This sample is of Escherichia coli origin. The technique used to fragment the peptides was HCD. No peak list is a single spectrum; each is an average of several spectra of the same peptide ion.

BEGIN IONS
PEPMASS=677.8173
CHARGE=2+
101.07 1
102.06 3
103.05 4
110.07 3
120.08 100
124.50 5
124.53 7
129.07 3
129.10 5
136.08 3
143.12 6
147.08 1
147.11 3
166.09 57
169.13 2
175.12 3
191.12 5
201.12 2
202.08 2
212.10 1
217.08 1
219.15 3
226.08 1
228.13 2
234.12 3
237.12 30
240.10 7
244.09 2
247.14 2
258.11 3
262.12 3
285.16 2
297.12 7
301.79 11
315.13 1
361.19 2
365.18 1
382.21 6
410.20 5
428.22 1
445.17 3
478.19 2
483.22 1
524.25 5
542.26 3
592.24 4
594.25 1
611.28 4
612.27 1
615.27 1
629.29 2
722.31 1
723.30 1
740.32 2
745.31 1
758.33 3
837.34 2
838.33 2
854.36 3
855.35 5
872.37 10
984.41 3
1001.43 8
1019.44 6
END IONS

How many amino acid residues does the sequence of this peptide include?
A total of 12 residues.

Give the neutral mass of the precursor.
M = (m/z − 1.00728) × 2 = 1353.620 Da.

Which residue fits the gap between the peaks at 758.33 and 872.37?
Peak-to-peak difference 114.04; matches asparagine (N), residue mass 114.04.

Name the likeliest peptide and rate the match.
1) EQGLNSENFVAF, confident

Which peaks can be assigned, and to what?
* 101.07 = immonium Q
* 102.06 = a1
* 120.08 = immonium F
* 166.09 = y1
* 202.08 = internal NS
* 217.08 = internal SE
* 219.15 = internal FV-CO
* 226.08 = internal EN-H2O
* 228.13 = internal LN
* 234.12 = internal NF-CO
* 237.12 = y2
* 240.10 = b2-H2O
* 244.09 = internal EN
* 247.14 = internal FV
* 258.11 = b2
* 262.12 = internal NF
* 285.16 = internal GLN
* 297.12 = b3-H2O
* 315.13 = b3
* 361.19 = internal NFV
* 410.20 = b4-H2O
* 428.22 = b4
* 445.17 = internal NSEN
* 478.19 = internal SENF
* 524.25 = b5-H2O
* 542.26 = b5
* 611.28 = b6-H2O
* 629.29 = b6
* 740.32 = b7-H2O
* 758.33 = b7
* 854.36 = b8-H2O
* 855.35 = b8-NH3
* 872.37 = b8
* 1001.43 = b9-H2O
* 1019.44 = b9